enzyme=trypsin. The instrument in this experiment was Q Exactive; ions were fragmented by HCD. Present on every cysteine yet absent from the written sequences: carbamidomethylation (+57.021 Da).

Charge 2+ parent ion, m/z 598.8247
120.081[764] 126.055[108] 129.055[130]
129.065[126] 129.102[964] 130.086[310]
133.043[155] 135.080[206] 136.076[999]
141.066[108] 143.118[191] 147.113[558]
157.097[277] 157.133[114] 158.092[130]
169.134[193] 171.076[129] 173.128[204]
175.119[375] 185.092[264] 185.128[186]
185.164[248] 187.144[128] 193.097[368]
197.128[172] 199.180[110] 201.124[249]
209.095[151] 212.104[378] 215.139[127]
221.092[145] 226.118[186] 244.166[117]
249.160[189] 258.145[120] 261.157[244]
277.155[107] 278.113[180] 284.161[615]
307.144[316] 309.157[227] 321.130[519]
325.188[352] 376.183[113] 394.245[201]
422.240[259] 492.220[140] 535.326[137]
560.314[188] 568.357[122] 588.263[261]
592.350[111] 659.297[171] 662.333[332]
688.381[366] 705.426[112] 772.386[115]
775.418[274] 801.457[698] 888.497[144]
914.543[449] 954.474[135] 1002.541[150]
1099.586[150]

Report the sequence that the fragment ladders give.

With m/z 598.8247 and charge 2+, the precursor has a neutral mass of 1195.635 Da.

y fragments, read from the C-terminus, starting with one water and one proton (19.018):
y1 147.113: +128.095 = K
y2 307.144: +160.031 = C(+57.02)
y4 492.220: +185.076 = a gap that fits A + N, or G + Q (order open)
y6 662.333: +170.113 = a gap that fits A + V, or G + L/I (order open)
y7 775.418: +113.085 = L/I
y8 888.497: +113.079 = L/I
y9 1002.541: +114.044 = N
y10 1099.586: +97.045 = P
Delta mass, final y ion to intact peptide (MH+): 97.06 = P

From the N-terminus, the b series, with one proton (1.007) as its origin:
b? 309.157: +308.150 = a stretch that the mass alone does not identify
b? 422.240: +113.083 = L/I
b? 535.326: +113.086 = L/I
b? 592.350: +57.024 = G
b? 705.426: +113.076 = L/I

Putting the steps together: PPNLLGL(185.076 Da)CK. This is not a full sequence. L is written for L/I.

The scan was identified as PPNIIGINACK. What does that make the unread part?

NA weighs 185.080, for the gap of 185.076.
The whole peptide comes to 1195.638 Da, against 1195.635 measured.

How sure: 99%
Fragment ions: y(1)-H2O (129.102); b(8)-H2O (801.457); y(1) (147.113); internal PNI (325.188); y(6) (662.333); y(2) (307.144); y(1)-NH3 (130.086); y(7) (775.418); b(4) (422.240); b(3) (309.157); a(4) (394.245); immonium C(cam) (133.043); y(10) (1099.586); y(9) (1002.541); y(8) (888.497); y(4) (492.220); b(5) (535.326); b(7) (705.426); b(6) (592.350)